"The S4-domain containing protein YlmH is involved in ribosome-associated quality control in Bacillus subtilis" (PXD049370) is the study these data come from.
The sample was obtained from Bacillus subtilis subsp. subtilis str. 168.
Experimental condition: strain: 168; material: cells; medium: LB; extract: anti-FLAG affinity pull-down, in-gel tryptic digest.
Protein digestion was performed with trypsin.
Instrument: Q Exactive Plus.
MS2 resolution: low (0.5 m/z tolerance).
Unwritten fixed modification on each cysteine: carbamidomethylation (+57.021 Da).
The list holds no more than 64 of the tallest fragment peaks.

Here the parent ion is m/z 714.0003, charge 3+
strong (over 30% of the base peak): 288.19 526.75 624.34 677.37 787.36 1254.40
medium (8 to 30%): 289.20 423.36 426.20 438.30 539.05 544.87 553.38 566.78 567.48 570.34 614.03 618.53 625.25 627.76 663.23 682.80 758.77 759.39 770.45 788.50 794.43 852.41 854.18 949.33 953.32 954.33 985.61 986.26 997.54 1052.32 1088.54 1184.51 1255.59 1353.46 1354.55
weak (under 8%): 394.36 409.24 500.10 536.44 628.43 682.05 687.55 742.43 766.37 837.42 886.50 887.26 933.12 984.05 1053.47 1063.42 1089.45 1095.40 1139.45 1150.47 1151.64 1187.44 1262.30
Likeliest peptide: VAGGYYDQVVSDVYADYQK
Confidence: 99%
Modified residues: none
Molecular formula: C97H138N22O33
Calculated monoisotopic mass: 2138.9797 Da
Precursor error: -0.3 ppm
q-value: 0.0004
Source protein: ATP-dependent DNA helicase PcrA (pcrA, O34580)
Location: 164-182
Organism: Bacillus subtilis
Observed mass: 2138.979 Da
Annotated peaks: y6 (787.36), b13^2 (677.37), y5 (624.34), b12 (1254.40), b10^2 (526.75), b15^2 (794.43), b14^2 (758.77), b13 (1353.46), b10 (1052.32), b9 (953.32), y4 (553.38), b12 isotope (1255.59), y9 (1088.54), y6 isotope (788.50), b13 isotope (1354.55), b12^2 (627.76), b11^2 (570.34), y9^2 (544.87), b18^2 (997.54), y3 (438.30), y17^2 (985.61), y5 isotope (625.25), b9 isotope (954.33), b8 (854.18), b10 isotope (1053.47), b11 (1139.45), y7 (886.50), y6^2 (394.36), y9 isotope (1089.45), y10 (1187.44), b8-17 (837.42)